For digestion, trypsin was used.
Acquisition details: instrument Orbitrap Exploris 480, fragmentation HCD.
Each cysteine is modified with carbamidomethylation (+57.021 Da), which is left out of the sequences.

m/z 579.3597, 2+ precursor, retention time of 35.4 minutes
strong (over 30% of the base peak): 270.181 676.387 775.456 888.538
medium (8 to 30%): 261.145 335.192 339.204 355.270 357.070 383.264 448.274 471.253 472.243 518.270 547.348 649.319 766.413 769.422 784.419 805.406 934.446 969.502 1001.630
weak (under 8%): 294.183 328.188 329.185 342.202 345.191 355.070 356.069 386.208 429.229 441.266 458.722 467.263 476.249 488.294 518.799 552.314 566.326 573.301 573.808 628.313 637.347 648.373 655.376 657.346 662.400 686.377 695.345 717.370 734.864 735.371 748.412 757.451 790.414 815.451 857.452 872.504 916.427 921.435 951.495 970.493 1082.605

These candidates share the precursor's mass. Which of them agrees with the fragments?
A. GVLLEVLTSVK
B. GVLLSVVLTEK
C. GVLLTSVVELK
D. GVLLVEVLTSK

Option D, GVLLVEVLTSK. Match counts for b and y ions: 6 for A, 5 for B, 5 for C and 9 for D.

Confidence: near certain, 99%
Fragment annotation:
| m/z | ion |
|---|---|
| 775.456 | y7 |
| 270.181 | b3 |
| 888.538 | y8 |
| 676.387 | y6 |
| 1001.630 | y9 |
| 547.348 | y5 |
| 335.192 | y3 |
| 448.274 | y4 |
| 383.264 | b4 |
| 355.270 | a4 |
| 328.188 | internal VEV |
| 342.202 | internal LVE |
| 757.451 | y7-H2O |